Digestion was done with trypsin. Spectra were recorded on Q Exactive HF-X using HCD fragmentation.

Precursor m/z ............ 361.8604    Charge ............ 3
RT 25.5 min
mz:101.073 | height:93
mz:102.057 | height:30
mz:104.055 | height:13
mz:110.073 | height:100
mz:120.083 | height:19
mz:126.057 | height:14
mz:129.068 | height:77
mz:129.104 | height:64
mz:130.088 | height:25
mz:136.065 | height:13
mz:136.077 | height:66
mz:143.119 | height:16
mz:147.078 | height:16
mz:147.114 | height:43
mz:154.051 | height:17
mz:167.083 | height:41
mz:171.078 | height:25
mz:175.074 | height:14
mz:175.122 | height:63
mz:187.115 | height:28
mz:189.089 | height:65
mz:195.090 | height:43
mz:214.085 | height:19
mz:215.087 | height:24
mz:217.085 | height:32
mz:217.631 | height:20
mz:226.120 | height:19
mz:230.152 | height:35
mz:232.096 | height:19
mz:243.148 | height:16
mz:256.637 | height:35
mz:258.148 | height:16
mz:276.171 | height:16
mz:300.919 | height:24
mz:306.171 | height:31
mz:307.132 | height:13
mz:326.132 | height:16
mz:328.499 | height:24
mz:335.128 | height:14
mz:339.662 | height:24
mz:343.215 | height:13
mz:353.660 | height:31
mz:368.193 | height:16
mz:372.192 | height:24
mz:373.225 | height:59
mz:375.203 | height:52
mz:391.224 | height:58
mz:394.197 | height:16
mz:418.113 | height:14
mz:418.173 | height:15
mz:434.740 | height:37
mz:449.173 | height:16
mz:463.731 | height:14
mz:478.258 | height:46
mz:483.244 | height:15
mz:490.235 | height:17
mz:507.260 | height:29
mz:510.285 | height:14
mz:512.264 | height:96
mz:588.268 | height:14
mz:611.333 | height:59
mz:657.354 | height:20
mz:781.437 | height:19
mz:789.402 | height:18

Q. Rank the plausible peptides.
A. GASSGLVHAER (firm)

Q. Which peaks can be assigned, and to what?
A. 101.07 [a(2)], 102.06 [Imm-E], 110.07 [Imm-H], 129.07 [b(2)], 175.12 [y(1)], 214.09 [int SSG-H2O], 232.10 [int SSG], 256.64 [y(4)²⁺], 258.15 [int SGL], 306.17 [y(5)²⁺], 375.20 [y(3)], 391.22 [y(7)²⁺], 434.74 [y(8)²⁺], 478.26 [y(9)²⁺], 512.26 [y(4)], 611.33 [y(5)], 781.44 [y(7)]

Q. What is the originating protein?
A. PhoH-like protein (RAK27_04865, A0AAW9JN08, Carnobacterium maltaromaticum), residues 275 to 285.